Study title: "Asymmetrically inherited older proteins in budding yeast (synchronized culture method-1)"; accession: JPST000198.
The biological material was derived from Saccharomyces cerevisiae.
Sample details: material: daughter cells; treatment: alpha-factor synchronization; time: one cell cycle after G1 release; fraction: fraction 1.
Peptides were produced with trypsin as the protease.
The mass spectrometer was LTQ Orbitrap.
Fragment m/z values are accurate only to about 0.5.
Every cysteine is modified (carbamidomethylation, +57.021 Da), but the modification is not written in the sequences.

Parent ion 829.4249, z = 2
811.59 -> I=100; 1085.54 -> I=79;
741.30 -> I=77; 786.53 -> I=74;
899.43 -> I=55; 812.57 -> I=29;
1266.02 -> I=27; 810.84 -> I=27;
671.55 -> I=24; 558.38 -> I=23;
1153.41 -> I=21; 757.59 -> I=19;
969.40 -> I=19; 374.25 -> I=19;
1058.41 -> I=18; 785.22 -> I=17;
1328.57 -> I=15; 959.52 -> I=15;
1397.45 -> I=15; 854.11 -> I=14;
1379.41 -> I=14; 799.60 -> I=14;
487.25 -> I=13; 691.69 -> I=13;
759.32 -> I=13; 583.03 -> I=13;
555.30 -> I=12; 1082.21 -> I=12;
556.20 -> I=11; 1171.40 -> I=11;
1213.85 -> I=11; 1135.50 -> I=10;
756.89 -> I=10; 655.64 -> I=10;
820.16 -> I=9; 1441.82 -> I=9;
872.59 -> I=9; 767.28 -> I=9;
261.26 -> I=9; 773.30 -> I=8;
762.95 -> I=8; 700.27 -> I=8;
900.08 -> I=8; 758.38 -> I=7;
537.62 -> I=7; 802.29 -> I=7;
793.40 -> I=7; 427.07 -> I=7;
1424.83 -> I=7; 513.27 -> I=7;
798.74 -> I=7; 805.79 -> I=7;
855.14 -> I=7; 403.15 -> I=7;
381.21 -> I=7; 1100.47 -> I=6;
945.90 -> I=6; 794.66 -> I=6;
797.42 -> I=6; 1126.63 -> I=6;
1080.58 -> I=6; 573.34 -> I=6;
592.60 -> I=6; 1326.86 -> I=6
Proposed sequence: EEADQWLDLALLGGK
Assignment confidence: confident
Modifications: none; Protein match: eRF1 methyltransferase catalytic subunit MTQ2 (MTQ2, Q03920); Location: 139-153
Annotated peaks: 261.26: y_3; 374.25: y_4; 427.07: b_4-H2O; 487.25: y_5; 555.30: b_5-H2O; 558.38: y_6; 573.34: b_5; 671.55: y_7; 700.27: y_13^2; 741.30: b_6-H2O; 759.32: b_6; 786.53: y_8; 872.59: b_7; 899.43: y_9; 969.40: b_8-H2O; 1085.54: y_10; 1100.47: b_9; 1153.41: b_10-H2O; 1171.40: b_10; 1213.85: y_11; 1328.57: y_12; 1397.45: b_12